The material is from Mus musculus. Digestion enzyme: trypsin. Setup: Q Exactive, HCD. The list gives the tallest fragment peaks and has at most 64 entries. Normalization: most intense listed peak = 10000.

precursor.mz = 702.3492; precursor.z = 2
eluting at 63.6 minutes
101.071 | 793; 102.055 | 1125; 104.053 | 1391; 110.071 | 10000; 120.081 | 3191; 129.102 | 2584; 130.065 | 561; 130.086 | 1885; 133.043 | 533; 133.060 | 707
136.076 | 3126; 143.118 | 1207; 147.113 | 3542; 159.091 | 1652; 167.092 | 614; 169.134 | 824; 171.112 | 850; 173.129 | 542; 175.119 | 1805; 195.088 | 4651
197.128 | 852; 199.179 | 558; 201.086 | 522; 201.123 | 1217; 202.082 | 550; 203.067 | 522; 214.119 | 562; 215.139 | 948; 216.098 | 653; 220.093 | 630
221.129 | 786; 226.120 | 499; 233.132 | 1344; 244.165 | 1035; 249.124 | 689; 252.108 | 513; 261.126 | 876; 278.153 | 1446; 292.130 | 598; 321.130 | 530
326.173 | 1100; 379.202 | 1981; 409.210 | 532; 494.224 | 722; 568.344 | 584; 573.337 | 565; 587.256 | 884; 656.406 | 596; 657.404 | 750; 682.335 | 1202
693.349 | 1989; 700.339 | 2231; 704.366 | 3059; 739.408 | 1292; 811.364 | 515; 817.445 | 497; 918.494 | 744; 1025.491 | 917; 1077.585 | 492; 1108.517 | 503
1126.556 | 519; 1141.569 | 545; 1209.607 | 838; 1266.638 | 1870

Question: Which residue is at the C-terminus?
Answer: Lysine, written K.

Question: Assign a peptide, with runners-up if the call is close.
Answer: HGGSFTLPLDTMK, 99%

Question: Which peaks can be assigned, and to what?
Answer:
* 104.05 = immonium M
* 110.07 = immonium H
* 120.08 = immonium F
* 129.10 = y1-H2O
* 130.09 = y1-NH3
* 147.11 = y1
* 167.09 = a2
* 195.09 = b2
* 197.13 = internal-TL-H2O
* 202.08 = internal-GGS
* 215.14 = internal-TL
* 221.13 = internal-FT-CO
* 249.12 = internal-FT
* 252.11 = b3
* 261.13 = y2-NH3
* 278.15 = y2
* 292.13 = internal-GSF
* 321.13 = b4-H2O
* 326.17 = internal-PLD
* 379.20 = y3
* 494.22 = y4
* 587.26 = b6
* 682.34 = b7-H2O
* 693.35 = prec-H2O++
* 700.34 = b7
* 704.37 = y6
* 817.45 = y7
* 918.49 = y8
* 1025.49 = b10
* 1126.56 = b11
* 1209.61 = y11
* 1266.64 = y12

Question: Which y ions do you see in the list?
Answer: y1, y2, y3, y4, y6, y7, y8, y11 and y12.

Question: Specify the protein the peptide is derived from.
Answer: Microtubule-associated protein 2 (Map2, P20357), residues 316 to 328.

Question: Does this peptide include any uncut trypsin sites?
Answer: No, none.

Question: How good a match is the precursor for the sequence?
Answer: Calculation gives m/z 702.3530, hence an error of -5.4 ppm.